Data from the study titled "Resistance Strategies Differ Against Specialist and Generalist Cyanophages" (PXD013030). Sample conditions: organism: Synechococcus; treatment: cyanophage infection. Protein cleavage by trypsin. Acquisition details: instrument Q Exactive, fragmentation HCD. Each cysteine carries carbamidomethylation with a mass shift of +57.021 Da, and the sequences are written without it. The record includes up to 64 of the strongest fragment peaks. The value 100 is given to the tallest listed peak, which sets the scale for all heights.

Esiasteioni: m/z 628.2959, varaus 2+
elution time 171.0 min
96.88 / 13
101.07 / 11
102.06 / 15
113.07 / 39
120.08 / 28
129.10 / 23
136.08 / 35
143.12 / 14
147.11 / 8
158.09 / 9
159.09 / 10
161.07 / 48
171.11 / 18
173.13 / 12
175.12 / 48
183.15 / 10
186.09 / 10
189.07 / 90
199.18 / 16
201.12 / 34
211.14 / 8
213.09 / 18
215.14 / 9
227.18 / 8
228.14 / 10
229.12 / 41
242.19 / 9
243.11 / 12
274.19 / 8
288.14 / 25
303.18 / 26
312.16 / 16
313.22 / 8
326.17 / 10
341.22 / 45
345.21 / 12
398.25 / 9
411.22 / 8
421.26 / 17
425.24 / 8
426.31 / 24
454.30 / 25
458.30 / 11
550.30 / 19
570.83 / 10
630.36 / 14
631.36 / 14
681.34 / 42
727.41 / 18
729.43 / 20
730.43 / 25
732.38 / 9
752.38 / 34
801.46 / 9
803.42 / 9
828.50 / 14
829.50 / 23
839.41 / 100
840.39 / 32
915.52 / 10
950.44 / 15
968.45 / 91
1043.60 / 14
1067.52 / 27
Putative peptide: GMVESAMEFVR
Assignment confidence: firm, 99%
Alternatives: none in contention
Formula: C53H86N14O17S2
Theoretical neutral mass: 1254.5737 Da
Precursor error: +2.8 ppm
Matched intensity: 49%
Backbone bonds with an ion: 9 of 10
Observed mass: 1254.577 Da
Order taken from the database: G1-M2
Ion assignments: imm. E (102.06), imm. F (120.08), y1-NH3 (158.09), a2 (161.07), y1 (175.12), b2 (189.07), int(VE-CO) (201.12), int(VE) (229.12), y2 (274.19), b3 (288.14), y3 (421.26), y4 (550.30), y5 (681.34), y6 (752.38), y7 (839.41), y8-H2O (950.44), y8 (968.45), y9 (1067.52)
Probable second peptide in the scan: LPDVVVLVDQR (2+), giving b2 (211.14), y2 (303.18), b3 (326.17), b4 (425.24), y5 (630.36), y6 (729.43)